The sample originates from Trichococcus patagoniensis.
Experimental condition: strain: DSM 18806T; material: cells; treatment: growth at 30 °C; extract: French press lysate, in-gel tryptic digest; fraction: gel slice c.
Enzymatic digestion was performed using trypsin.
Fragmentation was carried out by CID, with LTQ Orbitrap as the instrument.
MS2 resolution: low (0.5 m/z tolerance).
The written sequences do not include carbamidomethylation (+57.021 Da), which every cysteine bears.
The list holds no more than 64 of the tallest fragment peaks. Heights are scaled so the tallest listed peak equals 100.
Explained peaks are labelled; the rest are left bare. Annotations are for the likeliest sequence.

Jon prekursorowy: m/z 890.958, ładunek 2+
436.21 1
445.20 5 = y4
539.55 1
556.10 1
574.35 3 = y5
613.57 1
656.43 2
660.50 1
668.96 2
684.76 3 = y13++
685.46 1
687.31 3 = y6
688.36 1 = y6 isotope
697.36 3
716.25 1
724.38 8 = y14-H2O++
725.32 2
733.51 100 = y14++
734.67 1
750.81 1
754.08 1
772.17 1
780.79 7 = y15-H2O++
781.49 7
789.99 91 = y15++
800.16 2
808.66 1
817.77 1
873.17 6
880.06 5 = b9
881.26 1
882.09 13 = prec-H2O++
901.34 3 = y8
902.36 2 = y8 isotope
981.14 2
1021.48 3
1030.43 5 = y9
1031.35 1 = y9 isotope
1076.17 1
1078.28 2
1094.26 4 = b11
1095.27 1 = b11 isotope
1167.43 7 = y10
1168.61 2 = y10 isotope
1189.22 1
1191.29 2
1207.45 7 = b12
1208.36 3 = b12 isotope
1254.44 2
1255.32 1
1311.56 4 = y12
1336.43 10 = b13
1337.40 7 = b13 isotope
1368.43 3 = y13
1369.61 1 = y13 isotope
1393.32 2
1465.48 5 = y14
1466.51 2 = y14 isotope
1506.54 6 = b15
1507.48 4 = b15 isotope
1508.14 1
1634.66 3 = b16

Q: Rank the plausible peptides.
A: SDLPGGSHETLIEGIQK - 0.99

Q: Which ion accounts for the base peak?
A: m/z 733.51: y14++, the last 14 residues (PGGSHETLIEGIQK), charge 2+.

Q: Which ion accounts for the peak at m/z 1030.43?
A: m/z 1030.43 represents y9, namely the last 9 residues (ETLIEGIQK), charge 1+.

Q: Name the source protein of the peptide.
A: Glyoxylase-like metal-dependent hydrolase (Beta-lactamase superfamily II) (C8U37_11750, A0A2T5IF67), residues 163 to 179.

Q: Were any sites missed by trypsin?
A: Zero.